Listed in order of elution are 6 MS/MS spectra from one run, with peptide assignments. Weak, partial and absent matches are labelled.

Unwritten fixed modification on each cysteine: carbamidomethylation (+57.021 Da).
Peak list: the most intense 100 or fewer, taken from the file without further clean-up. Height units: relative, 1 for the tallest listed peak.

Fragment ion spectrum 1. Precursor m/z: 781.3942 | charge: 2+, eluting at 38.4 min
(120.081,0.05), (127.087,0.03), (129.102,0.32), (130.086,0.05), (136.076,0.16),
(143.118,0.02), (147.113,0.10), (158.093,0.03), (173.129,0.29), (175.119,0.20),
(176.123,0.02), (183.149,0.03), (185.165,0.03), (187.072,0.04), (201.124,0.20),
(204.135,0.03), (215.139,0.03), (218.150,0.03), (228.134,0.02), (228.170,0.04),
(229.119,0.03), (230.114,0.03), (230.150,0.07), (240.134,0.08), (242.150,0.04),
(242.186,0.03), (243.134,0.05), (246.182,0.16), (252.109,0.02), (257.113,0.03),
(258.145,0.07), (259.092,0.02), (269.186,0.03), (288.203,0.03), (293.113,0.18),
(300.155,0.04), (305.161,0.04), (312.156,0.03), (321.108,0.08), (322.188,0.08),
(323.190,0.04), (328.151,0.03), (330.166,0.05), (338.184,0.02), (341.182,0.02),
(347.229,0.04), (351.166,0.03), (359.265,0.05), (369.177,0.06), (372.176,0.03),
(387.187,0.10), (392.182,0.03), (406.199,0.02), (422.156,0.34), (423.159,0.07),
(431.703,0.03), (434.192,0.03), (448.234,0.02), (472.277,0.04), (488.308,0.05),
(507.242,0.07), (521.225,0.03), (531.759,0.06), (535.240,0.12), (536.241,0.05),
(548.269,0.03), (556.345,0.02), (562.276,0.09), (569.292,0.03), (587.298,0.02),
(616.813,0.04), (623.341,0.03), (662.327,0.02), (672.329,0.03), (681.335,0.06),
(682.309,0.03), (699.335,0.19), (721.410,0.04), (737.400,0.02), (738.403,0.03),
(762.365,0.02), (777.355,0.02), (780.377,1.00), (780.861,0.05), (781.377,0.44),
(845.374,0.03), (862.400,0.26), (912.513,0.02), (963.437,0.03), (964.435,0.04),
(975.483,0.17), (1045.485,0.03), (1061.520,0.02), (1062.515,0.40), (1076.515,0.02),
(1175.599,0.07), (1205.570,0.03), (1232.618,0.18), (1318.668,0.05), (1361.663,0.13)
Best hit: SLEGLSLYHNCLR
P(correct): 99%
Assignments: 136.076 (immonium Y) | 158.093 (y1-NH3) | 173.129 (a2) | 175.119 (y1) | 176.123 (y1 13C) | 187.072 (internal-EG) | 201.124 (b2) | 215.139 (internal-LE-CO) | 240.134 (internal-GLS-H2O) | 243.134 (internal-LE) | 252.109 (internal-HN) | 258.145 (internal-GLS) | 288.203 (y2) | 300.155 (internal-LEG) | 312.156 (b3-H2O) | 330.166 (b3) | 369.177 (b4-H2O) | 387.187 (b4) | 431.703 (y6^2) | 448.234 (y3) | 531.759 (y8^2) | 562.276 (y4) | 569.292 (b6-H2O) | 587.298 (b6) | 616.813 (y10^2) | 672.329 (y11-H2O^2) | 681.335 (y11^2) | 682.309 (y5-NH3) | 699.335 (y5) | 845.374 (y6-NH3) | 862.400 (y6) | 975.483 (y7) | 1045.485 (y8-NH3) | 1062.515 (y8) | 1175.599 (y9) | 1232.618 (y10) | 1361.663 (y11)

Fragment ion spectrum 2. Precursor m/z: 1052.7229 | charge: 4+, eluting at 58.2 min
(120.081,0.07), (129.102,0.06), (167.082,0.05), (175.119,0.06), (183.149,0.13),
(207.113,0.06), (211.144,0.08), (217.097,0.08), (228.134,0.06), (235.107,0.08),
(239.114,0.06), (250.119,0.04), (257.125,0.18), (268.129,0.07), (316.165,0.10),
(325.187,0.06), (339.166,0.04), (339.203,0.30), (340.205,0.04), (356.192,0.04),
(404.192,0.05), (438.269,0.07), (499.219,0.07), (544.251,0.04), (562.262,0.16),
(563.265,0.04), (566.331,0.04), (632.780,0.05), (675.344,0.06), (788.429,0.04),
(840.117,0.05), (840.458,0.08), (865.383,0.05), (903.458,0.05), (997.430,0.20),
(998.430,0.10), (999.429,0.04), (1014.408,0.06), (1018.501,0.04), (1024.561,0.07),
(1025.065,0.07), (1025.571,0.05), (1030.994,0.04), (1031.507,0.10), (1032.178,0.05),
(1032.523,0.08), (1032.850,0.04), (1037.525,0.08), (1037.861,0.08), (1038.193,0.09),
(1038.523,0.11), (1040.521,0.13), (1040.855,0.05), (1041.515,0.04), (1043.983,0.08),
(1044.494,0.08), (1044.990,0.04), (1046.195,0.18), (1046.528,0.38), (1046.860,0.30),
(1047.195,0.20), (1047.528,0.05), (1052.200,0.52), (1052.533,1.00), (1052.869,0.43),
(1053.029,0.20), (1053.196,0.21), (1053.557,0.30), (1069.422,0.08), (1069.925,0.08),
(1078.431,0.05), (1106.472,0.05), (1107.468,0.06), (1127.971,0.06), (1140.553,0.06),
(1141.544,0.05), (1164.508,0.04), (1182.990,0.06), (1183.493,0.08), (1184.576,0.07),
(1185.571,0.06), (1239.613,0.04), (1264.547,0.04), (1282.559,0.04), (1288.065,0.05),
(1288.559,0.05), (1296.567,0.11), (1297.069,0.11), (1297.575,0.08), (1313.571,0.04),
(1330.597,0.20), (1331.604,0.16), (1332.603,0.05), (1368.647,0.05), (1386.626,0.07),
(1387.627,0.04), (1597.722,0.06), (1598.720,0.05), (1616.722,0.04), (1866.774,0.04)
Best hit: FSVPVQHFCGGNPSTPIQVQCSDYDSDGSHDLIGTFHT as its M+1 isotope
P(correct): 80%
Not ruled out: FSVPVQHFCGGNPSTPIQVQ[Deamidated]CSDYDSDGSHDLIGTFHT, 5%
Assignments for the leading candidate: 120.081 (immonium F) | 207.113 (a2) | 217.097 (b2-H2O) | 235.107 (b2) | 239.114 (y2-H2O) | 257.125 (y2) | 316.165 (b3-H2O) | 325.187 (internal-PVQ) | 339.203 (internal-PIQ) | 340.205 (internal-PIQ 13C) | 356.192 (internal-QVQ) | 404.192 (y3) | 438.269 (internal-PIQV) | 544.251 (y5-H2O) | 562.262 (y5) | 563.265 (y5 13C) | 566.331 (internal-PIQVQ) | 675.344 (y6) | 788.429 (y7) | 903.458 (y8) | 1040.521 (y9) | 1041.515 (y9 13C) | 1069.422 (y19-NH3^2) | 1069.925 (y19-NH3^2 13C) | 1182.990 (y21-NH3^2) | 1183.493 (y21-NH3^2 13C) | 1184.576 (y11) | 1185.571 (y11 13C) | 1288.065 (y23-NH3^2) | 1288.559 (y23-NH3^2 13C) | 1296.567 (y23^2) | 1297.069 (y23^2 13C) | 1297.575 (y23^2 13C2) | 1313.571 (b12-NH3) | 1330.597 (b12) | 1331.604 (b12 13C) | 1332.603 (b12 13C2) | 1386.626 (y13) | 1387.627 (y13 13C) | 1597.722 (b15-H2O) | 1598.720 (b15-H2O 13C) | 1866.774 (y17)

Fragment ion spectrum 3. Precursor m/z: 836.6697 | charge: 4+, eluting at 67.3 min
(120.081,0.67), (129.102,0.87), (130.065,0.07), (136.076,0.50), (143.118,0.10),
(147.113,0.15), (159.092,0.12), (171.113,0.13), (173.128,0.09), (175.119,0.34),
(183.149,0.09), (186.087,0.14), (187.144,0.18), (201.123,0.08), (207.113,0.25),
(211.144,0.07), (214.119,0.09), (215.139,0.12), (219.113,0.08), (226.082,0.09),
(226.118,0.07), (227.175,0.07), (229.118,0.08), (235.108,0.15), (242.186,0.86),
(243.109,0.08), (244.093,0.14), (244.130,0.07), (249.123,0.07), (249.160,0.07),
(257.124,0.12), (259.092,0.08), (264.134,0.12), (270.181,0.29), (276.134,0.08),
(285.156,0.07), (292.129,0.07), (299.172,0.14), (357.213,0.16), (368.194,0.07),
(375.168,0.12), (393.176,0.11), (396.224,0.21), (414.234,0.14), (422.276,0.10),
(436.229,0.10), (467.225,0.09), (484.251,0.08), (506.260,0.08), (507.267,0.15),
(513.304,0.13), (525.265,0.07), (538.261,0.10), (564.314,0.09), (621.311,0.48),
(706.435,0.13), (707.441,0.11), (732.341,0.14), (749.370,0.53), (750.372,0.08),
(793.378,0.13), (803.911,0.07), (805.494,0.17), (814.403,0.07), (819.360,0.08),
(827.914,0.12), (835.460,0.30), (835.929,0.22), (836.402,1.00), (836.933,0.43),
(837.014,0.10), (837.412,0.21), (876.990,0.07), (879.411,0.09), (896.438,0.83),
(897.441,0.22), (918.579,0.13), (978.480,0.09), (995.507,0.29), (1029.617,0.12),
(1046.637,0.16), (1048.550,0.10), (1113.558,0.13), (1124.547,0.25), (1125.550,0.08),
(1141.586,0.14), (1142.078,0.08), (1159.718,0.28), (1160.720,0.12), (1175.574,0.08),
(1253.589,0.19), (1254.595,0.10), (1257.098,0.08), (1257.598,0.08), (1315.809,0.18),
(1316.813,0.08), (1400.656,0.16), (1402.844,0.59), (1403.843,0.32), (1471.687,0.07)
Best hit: LGQNAAYLGELKDKNEQAFEEVFQNANFR
P(correct): 99%
Assignments: 120.081 (immonium F) | 136.076 (immonium Y) | 143.118 (a2) | 171.113 (b2) | 175.119 (y1) | 257.124 (internal-NAA) | 299.172 (b3) | 357.213 (internal-LKD) | 436.229 (y3) | 467.225 (b5-NH3) | 484.251 (b5) | 507.267 (y4) | 538.261 (b6-NH3) | 621.311 (y5) | 732.341 (y6-NH3) | 749.370 (y6) | 750.372 (y6 13C) | 814.403 (b8-NH3) | 879.411 (y7-NH3) | 896.438 (y7) | 897.441 (y7 13C) | 978.480 (y8-NH3) | 995.507 (y8) | 1113.558 (b11-NH3) | 1124.547 (y9) | 1125.550 (y9 13C) | 1253.589 (y10) | 1254.595 (y10 13C) | 1257.098 (y21^2) | 1257.598 (y21^2 13C) | 1400.656 (y11) | 1471.687 (y12)

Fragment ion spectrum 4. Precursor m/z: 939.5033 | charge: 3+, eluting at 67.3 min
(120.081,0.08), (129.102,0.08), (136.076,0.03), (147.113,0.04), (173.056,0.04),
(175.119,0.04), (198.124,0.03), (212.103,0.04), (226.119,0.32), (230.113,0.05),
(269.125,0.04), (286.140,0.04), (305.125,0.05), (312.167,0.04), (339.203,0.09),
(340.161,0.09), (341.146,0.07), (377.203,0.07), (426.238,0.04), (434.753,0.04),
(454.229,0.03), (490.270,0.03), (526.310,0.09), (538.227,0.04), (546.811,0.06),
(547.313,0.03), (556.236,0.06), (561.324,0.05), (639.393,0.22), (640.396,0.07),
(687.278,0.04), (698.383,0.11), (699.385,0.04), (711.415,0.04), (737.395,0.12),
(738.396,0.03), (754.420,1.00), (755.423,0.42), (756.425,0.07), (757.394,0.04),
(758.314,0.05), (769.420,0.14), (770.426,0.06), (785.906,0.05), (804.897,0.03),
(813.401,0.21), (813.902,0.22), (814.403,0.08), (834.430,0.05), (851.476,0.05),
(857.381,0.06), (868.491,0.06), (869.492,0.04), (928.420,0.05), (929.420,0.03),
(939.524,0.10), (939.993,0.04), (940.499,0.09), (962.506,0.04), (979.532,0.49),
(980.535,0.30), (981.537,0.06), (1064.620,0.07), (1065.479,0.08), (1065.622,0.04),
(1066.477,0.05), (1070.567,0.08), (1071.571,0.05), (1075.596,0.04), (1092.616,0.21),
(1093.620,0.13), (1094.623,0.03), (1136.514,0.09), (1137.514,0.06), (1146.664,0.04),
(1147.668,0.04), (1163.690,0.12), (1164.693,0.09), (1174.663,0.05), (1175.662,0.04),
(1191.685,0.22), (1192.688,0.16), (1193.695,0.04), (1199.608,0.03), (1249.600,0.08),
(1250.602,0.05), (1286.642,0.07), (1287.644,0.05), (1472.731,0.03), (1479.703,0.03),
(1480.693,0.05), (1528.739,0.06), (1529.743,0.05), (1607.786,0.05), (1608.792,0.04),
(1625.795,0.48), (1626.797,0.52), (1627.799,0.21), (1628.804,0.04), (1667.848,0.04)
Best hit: [Carbamyl]-RNVLLDPQLVPGGGASEMAVAHALTEK
P(correct): 99%
Assignments: 129.102 (y1-H2O) | 147.113 (y1) | 198.124 (internal-PQ-CO) | 212.103 (internal-PGG) | 226.119 (internal-PQ) | 269.125 (internal-PGGG) | 339.203 (internal-PQL) | 340.161 (internal-PGGGA) | 341.146 (internal-DPQ) | 377.203 (y3) | 426.238 (b7^2) | 454.229 (internal-LDPQ) | 490.270 (b8^2) | 526.310 (b4) | 546.811 (b9^2) | 547.313 (b9^2 13C) | 561.324 (y5) | 639.393 (b5) | 640.396 (b5 13C) | 698.383 (y6) | 699.385 (y6 13C) | 737.395 (b6-NH3) | 738.396 (b6-NH3 13C) | 754.420 (b6) | 755.423 (b6 13C) | 756.425 (b6 13C2) | 769.420 (y7) | 770.426 (y7 13C) | 813.401 (y17^2) | 813.902 (y17^2 13C) | 814.403 (y17^2 13C2) | 851.476 (b7) | 868.491 (y8) | 869.492 (y8 13C) | 962.506 (b8-NH3) | 979.532 (b8) | 980.535 (b8 13C) | 981.537 (b8 13C2) | 1064.620 (a9) | 1065.622 (a9 13C) | 1070.567 (y10) | 1071.571 (y10 13C) | 1075.596 (b9-NH3) | 1092.616 (b9) | 1093.620 (b9 13C) | 1094.623 (b9 13C2) | 1163.690 (a10) | 1164.693 (a10 13C) | 1174.663 (b10-NH3) | 1175.662 (b10-NH3 13C) | 1191.685 (b10) | 1192.688 (b10 13C) | 1193.695 (b10 13C2) | 1199.608 (y11) | 1286.642 (y12) | 1287.644 (y12 13C) | 1528.739 (y16) | 1529.743 (y16 13C) | 1607.786 (y17-H2O) | 1608.792 (y17-H2O 13C) | 1625.795 (y17) | 1626.797 (y17 13C) | 1627.799 (y17 13C2) | 1628.804 (y17 13C3)

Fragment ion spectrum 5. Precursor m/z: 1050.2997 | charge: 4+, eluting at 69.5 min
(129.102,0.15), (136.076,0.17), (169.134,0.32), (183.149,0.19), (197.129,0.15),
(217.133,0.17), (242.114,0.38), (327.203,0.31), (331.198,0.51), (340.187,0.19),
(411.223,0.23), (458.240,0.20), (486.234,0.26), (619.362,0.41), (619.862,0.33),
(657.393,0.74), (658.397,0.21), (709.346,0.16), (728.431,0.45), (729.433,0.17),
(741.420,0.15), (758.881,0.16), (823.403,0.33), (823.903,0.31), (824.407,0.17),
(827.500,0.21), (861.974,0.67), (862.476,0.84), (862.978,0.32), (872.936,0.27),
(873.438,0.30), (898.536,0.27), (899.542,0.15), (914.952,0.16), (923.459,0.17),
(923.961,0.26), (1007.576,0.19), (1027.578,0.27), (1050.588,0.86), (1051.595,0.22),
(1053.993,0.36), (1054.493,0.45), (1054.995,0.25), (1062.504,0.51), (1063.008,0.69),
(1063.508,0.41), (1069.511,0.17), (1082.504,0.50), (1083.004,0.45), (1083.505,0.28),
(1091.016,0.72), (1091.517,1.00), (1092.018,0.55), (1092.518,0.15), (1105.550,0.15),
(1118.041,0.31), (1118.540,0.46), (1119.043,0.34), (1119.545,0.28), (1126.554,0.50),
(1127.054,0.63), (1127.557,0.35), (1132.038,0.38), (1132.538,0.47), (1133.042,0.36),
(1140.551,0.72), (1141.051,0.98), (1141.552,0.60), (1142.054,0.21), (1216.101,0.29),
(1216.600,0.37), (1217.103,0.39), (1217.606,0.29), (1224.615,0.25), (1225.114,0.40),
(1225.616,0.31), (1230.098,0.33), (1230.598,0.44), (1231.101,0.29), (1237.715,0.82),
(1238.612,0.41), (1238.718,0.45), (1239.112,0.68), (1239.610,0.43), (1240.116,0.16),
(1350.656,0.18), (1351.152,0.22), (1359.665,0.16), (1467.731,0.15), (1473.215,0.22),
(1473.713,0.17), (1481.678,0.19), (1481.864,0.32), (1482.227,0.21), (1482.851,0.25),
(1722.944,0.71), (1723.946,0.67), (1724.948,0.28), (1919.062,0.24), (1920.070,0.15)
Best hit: [Carbamyl]-RFLPREEGPYEVEVTYDGVPVPGSPFPLEAVAPTKPSK
P(correct): 99%
Assignments: 129.102 (y1-H2O) | 136.076 (immonium Y) | 169.134 (internal-VP-CO) | 197.129 (internal-VP) | 242.114 (internal-PGS) | 327.203 (internal-PTK) | 331.198 (y3) | 340.187 (internal-PLE) | 411.223 (internal-PLEA) | 486.234 (internal-PGSPF) | 619.362 (y12^2) | 619.862 (y12^2 13C) | 657.393 (y6) | 658.397 (y6 13C) | 709.346 (b11^2) | 728.431 (y7) | 729.433 (y7 13C) | 741.420 (y14^2) | 758.881 (b12^2) | 823.403 (b13^2) | 823.903 (b13^2 13C) | 824.407 (b13^2 13C2) | 827.500 (y8) | 861.974 (y17^2) | 862.476 (y17^2 13C) | 862.978 (y17^2 13C2) | 872.936 (b14^2) | 873.438 (b14^2 13C) | 898.536 (y9) | 899.542 (y9 13C) | 914.952 (b15-NH3^2) | 923.459 (b15^2) | 923.961 (b15^2 13C) | 1027.578 (y10) | 1053.993 (b17-NH3^2) | 1054.493 (b17-NH3^2 13C) | 1054.995 (b17-NH3^2 13C2) | 1062.504 (b17^2) | 1063.008 (b17^2 13C) | 1063.508 (b17^2 13C2) | 1082.504 (b18-NH3^2) | 1083.004 (b18-NH3^2 13C) | 1083.505 (b18-NH3^2 13C2) | 1091.016 (b18^2) | 1091.517 (b18^2 13C) | 1092.018 (b18^2 13C2) | 1092.518 (b18^2 13C3) | 1132.038 (b19-NH3^2) | 1132.538 (b19-NH3^2 13C) | 1133.042 (b19-NH3^2 13C2) | 1140.551 (b19^2) | 1141.051 (b19^2 13C) | 1141.552 (b19^2 13C2) | 1142.054 (b19^2 13C3) | 1230.098 (b21-NH3^2) | 1230.598 (b21-NH3^2 13C) | 1231.101 (b21-NH3^2 13C2) | 1237.715 (y12) | 1238.612 (b21^2) | 1238.718 (y12 13C) | 1239.112 (b21^2 13C) | 1239.610 (b21^2 13C2) | 1240.116 (b21^2 13C3) | 1350.656 (b24-NH3^2) | 1351.152 (b24-NH3^2 13C) | 1722.944 (y17) | 1723.946 (y17 13C) | 1724.948 (y17 13C2) | 1919.062 (y19) | 1920.070 (y19 13C)

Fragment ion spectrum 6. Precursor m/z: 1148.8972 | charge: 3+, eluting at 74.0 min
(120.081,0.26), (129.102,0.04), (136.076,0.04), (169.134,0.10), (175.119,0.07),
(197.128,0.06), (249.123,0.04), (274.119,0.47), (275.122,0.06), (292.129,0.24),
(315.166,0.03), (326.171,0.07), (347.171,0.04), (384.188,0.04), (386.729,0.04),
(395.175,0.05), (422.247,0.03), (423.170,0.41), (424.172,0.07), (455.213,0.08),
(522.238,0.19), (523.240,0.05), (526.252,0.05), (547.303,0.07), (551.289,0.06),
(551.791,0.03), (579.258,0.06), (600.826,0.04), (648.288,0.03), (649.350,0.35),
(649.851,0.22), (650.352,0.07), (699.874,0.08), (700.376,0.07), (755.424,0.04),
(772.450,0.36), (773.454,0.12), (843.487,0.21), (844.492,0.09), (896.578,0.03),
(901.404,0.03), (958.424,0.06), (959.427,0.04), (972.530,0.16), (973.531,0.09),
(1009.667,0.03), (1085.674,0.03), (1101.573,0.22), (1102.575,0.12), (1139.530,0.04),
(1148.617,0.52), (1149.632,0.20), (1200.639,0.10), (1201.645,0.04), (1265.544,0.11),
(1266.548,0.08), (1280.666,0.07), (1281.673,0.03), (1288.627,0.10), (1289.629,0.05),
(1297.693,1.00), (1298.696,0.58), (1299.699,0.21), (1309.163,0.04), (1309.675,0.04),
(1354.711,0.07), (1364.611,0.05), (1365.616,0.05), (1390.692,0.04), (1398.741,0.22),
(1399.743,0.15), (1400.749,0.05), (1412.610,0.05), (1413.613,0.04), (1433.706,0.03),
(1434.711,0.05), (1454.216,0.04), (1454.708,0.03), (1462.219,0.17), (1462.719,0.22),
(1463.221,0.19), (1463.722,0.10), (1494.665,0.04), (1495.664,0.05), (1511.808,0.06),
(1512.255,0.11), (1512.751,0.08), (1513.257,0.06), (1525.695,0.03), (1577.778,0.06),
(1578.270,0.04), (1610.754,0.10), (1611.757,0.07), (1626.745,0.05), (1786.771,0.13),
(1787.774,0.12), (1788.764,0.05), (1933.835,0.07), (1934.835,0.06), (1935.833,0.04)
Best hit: [Carbamyl]-TFMVGSYGPRPEEYEFLTPVEEAPKGMLAR
P(correct): 99%
Assignments: 120.081 (immonium F) | 136.076 (immonium Y) | 169.134 (internal-PV-CO) | 175.119 (y1) | 197.128 (internal-PV) | 274.119 (b2-H2O) | 275.122 (b2-H2O 13C) | 292.129 (b2) | 326.171 (internal-PVE) | 386.729 (y7^2) | 395.175 (a3) | 422.247 (y8^2) | 423.170 (b3) | 424.172 (b3 13C) | 455.213 (internal-PVEE) | 522.238 (b4) | 523.240 (b4 13C) | 526.252 (internal-PVEEA) | 547.303 (y5) | 551.289 (y10^2) | 551.791 (y10^2 13C) | 579.258 (b5) | 600.826 (y11^2) | 649.350 (y12^2) | 649.851 (y12^2 13C) | 650.352 (y12^2 13C2) | 699.874 (y13^2) | 700.376 (y13^2 13C) | 755.424 (y7-NH3) | 772.450 (y7) | 773.454 (y7 13C) | 843.487 (y8) | 844.492 (y8 13C) | 958.424 (b16-H2O^2) | 972.530 (y9) | 973.531 (y9 13C) | 1101.573 (y10) | 1102.575 (y10 13C) | 1139.530 (b10) | 1200.639 (y11) | 1201.645 (y11 13C) | 1280.666 (y12-NH3) | 1281.673 (y12-NH3 13C) | 1297.693 (y12) | 1298.696 (y12 13C) | 1299.699 (y12 13C2) | 1365.616 (b12) | 1398.741 (y13) | 1399.743 (y13 13C) | 1400.749 (y13 13C2) | 1433.706 (y25^2) | 1462.219 (y26^2) | 1462.719 (y26^2 13C) | 1463.221 (y26^2 13C2) | 1463.722 (y26^2 13C3) | 1494.665 (b13) | 1495.664 (b13 13C) | 1786.771 (b15) | 1787.774 (b15 13C) | 1788.764 (b15 13C2) | 1933.835 (b16) | 1934.835 (b16 13C) | 1935.833 (b16 13C2)

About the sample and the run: The sample was obtained from Homo sapiens. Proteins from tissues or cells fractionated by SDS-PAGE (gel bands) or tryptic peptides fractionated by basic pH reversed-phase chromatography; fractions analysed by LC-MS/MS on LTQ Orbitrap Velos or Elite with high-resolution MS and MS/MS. The sample: clinical group: histologically normal; time: adult; material: natural killer cells; extract: basic reversed-phase peptide fractionation; method: basic reversed-phase fractionation, LTQ Orbitrap Elite; fraction: 17. The technique used to fragment the peptides was HCD.